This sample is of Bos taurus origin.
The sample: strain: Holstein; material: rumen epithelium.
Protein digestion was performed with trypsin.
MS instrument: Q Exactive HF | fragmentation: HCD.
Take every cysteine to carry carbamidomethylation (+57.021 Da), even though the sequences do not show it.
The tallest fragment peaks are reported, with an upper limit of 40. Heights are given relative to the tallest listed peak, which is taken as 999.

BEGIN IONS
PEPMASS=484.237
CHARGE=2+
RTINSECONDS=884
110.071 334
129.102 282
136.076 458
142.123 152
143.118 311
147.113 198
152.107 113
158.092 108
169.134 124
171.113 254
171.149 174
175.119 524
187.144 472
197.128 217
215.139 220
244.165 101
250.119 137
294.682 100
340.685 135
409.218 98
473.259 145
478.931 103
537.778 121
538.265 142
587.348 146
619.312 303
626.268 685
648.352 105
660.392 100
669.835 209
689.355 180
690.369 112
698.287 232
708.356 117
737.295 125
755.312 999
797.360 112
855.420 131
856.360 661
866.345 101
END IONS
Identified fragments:
147.113,y1
538.265,y4
698.287,y5
797.360,y6
171.113,b2
129.102,y1-18
143.118,a2
136.076,immonium Y
Best match: GLVCYNNK [secure]
Calculated monoisotopic mass: 966.4593 Da; Taxon: Bos taurus; Order taken from the database: G1-L2, Y5-N7
Apparently also in the isolation window: LTEGCSFR, 2+, precursor 485.23. Ions: y1 175.119, b2 215.139, y3 409.218, y5 626.268, y6 755.312, y7 856.360